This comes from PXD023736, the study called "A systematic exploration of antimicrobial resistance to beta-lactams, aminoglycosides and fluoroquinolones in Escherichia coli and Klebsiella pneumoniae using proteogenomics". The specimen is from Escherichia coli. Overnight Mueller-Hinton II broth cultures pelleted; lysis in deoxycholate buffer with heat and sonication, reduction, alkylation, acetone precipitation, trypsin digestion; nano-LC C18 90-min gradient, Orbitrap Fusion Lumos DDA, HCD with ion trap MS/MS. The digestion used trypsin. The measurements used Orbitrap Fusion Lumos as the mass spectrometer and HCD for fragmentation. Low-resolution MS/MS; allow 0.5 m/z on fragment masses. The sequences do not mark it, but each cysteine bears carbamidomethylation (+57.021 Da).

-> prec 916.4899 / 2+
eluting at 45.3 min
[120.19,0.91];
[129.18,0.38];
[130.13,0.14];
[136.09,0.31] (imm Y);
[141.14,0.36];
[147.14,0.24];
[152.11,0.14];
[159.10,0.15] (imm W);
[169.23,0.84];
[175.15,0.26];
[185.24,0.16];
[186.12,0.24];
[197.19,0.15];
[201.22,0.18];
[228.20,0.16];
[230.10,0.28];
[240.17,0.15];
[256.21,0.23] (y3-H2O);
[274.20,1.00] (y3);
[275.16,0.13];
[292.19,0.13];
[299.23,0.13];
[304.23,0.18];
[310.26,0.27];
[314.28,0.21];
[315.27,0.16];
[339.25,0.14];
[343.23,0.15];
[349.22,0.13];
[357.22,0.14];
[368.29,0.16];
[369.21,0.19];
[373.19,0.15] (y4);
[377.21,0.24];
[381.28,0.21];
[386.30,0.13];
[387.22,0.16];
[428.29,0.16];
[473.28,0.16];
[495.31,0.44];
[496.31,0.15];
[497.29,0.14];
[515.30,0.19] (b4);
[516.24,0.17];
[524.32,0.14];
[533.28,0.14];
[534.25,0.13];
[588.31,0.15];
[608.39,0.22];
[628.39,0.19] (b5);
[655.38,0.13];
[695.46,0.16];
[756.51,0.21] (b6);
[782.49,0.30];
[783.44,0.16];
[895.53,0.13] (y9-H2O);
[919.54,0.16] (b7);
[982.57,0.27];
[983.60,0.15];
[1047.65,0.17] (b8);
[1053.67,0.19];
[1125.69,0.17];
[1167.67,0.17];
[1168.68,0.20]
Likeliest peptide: KLSWLQYQQGQVVPAS 0.99
Formula: C84H130N22O24
Calculated monoisotopic mass: 1830.9628 Da
Cleavages seen: 7 of 15
Protein: Penicillin-binding protein activator LpoA (yraM, A0A6M7GRY1)
Protein positions: 663-678
Neutral mass: 1830.965 Da